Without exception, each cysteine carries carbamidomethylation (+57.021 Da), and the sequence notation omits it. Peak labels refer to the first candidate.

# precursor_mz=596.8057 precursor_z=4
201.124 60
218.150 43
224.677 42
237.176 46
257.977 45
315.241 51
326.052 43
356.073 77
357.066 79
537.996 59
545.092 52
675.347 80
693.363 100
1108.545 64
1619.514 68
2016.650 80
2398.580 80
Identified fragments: 201.124 b2, 218.150 y2, 675.347 y6-H2O, 693.363 y6, 1108.545 b10
Candidate: LSVGIEHEQDLLEDLEQAFAK (60%); or none of these (40%)
Observed mass: 2383.194 Da

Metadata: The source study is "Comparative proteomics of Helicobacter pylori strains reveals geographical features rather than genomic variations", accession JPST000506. Experimental condition: organism: Helicobacter pylori. Protein digestion was performed with trypsin.